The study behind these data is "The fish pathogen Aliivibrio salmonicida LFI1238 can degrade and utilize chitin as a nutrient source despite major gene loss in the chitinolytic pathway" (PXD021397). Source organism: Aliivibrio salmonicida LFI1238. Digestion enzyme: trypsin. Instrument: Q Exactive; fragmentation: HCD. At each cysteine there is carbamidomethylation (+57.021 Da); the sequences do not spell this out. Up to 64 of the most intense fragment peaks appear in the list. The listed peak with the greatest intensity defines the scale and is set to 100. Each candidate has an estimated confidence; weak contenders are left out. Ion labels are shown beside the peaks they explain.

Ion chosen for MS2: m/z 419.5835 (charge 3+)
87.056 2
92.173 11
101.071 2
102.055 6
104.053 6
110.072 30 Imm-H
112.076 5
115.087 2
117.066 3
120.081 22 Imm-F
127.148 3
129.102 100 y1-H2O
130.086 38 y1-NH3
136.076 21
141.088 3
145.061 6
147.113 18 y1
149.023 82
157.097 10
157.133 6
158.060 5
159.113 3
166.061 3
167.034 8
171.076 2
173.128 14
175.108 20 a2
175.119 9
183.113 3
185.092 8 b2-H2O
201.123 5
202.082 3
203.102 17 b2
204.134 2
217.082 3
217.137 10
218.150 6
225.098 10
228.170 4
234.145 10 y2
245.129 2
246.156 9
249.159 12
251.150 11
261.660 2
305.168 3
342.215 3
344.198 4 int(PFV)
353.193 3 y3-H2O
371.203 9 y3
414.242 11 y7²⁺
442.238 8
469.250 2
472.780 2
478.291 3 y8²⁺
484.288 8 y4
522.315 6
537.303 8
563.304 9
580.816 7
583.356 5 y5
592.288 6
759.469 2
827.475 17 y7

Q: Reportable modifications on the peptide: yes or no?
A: No, there is none to report.

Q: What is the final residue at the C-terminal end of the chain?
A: K = lysine.

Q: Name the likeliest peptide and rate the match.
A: TTVKPFVLHSK
Probability correct: 0.99
Lower-ranked matches: none close

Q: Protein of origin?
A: Chromosome segregation protein (VSAL_I2285, B6EJB5), residues 71 to 81.

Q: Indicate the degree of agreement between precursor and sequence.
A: The expected m/z is 419.5836, making the error -0.1 ppm.